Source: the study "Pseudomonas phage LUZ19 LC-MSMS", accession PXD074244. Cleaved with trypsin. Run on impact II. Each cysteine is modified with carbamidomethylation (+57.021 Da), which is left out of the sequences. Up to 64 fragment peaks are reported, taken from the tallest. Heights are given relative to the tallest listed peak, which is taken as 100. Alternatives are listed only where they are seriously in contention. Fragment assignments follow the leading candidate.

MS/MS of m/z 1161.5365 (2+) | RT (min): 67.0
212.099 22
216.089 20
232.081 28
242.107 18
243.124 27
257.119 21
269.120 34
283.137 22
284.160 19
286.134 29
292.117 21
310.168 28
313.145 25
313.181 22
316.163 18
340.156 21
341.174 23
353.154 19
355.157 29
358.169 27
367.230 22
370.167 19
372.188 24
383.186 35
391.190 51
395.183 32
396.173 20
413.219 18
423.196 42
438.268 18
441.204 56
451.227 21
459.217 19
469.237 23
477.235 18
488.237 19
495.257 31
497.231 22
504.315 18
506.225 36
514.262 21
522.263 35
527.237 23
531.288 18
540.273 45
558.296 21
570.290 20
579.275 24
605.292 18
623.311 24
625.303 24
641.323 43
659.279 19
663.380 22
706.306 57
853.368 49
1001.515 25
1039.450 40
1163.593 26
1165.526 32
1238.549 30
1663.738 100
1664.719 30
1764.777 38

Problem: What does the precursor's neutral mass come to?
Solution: From (m/z − 1.00728) × 2 we get 2321.058 Da.

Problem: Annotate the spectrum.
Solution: 391.190 = y3 +TDR, 506.225 = y4 +D, 706.306 = y6 +AE, 853.368 = y7 +F, 1039.450 = y8 +W, 1238.549 = y10 +AQ, 1663.738 = y14, 1764.777 = y15 +T, 257.119 = b4, 358.169 = b5 +T, 459.217 = b6 +T, 558.296 = b7 +V, 340.156 = b5-H2O, 441.204 = b6-H2O, 540.273 = b7-H2O, 641.323 = b8-H2O

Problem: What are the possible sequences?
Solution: AGAGTTVTPEQAAQWFAEDTDR, firm

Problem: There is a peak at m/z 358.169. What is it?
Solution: Peak at m/z 358.169, assigned b5: the first 5 residues (AGAGT), charge 1+.

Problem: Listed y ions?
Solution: y3, y4, y6, y7, y8, y10, y14 and y15.

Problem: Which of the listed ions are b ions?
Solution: b4, b5, b6 and b7.